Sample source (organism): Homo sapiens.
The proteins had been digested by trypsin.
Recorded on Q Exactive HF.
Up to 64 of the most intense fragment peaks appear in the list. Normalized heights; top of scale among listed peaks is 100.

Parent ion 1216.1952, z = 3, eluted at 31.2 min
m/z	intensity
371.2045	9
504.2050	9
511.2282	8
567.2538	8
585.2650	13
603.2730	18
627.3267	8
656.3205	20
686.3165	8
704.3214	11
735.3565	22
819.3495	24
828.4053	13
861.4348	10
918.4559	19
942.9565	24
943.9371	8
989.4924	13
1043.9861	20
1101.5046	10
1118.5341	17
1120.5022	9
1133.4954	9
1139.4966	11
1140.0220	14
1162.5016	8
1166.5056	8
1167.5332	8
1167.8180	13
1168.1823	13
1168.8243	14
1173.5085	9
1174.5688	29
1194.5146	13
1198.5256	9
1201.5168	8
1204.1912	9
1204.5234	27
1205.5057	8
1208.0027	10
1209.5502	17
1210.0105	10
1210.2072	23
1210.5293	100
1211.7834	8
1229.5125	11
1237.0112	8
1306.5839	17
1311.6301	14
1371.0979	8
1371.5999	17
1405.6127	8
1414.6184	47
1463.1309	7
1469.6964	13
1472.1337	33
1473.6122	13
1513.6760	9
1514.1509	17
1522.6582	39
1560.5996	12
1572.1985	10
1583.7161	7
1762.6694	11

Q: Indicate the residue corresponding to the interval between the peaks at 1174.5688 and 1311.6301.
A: The gap amounts to 137.0613; the matching residue is histidine (H) at residue mass 137.0589.

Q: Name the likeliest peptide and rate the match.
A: GSSGSQVTN(+0.98)SEGHSEDSDTQSVSAHGQAGPHQQSHK - 99%

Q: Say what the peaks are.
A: 371.2045 = y3, 504.2050 = b6, 585.2650 = b7-H2O, 603.2730 = b7, 627.3267 = y5, 656.3205 = y12(2+), 686.3165 = b8-H2O, 704.3214 = b8, 735.3565 = y14(2+), 819.3495 = b9, 828.4053 = y16(2+), 861.4348 = y7, 918.4559 = y8, 942.9565 = y18(2+), 989.4924 = y9, 1043.9861 = y20(2+), 1101.5046 = y21(2+), 1168.1823 = y34(3+), 1174.5688 = y11, 1201.5168 = a13, 1209.5502 = y23(2+), 1210.2072 = precursor-H2O(3+), 1210.5293 = precursor-NH3(3+), 1229.5125 = b13, 1237.0112 = b25(2+), 1306.5839 = y25(2+), 1311.6301 = y12, 1371.0979 = y26(2+), 1371.5999 = y26(2+) isotope, 1405.6127 = y27-H2O(2+), 1414.6184 = y27(2+), 1463.1309 = y28-H2O(2+), 1469.6964 = y14, 1472.1337 = y28(2+), 1514.1509 = y29-NH3(2+), 1522.6582 = y29(2+), 1560.5996 = b16, 1572.1985 = y30(2+), 1762.6694 = b18